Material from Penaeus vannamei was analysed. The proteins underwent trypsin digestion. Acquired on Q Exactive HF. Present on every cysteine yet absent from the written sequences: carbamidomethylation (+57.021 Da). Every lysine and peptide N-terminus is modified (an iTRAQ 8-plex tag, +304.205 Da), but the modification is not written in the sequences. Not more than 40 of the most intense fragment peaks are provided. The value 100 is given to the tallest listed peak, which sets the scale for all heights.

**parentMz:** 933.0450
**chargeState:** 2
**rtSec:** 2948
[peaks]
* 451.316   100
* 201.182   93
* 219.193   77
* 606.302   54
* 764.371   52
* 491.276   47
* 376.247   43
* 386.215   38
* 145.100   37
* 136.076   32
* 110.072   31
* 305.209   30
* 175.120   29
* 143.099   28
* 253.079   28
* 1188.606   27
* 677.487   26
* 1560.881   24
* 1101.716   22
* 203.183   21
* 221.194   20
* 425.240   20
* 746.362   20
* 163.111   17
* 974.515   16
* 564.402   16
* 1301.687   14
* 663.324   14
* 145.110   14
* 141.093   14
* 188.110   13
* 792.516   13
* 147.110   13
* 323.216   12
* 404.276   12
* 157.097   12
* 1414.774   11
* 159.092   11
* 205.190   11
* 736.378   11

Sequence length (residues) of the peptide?
12 residues long.

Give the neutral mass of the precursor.
With 1.00728 as the proton mass, (m/z − 1.00728) × 2 = 1864.075 Da.

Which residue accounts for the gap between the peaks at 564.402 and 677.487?
Here the gap is 113.085, a match for leucine or isoleucine (L/I) with its residue mass of 113.084.

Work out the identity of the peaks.
376.247 [b1], 425.240 [internal PLVN[Deamidated]], 451.316 [y1], 491.276 [b2], 564.402 [y2], 606.302 [b3], 663.324 [b4], 677.487 [y3], 736.378 [a5], 746.362 [b5-H2O], 764.371 [b5], 792.516 [y4], 974.515 [b7], 1101.716 [y7], 1188.606 [b9], 1301.687 [b10], 1414.774 [b11]

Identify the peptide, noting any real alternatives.
ADDGTPLVN[Deamidated]LIK
Match confidence: almost certain

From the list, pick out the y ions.
y1, y2, y3, y4 and y7.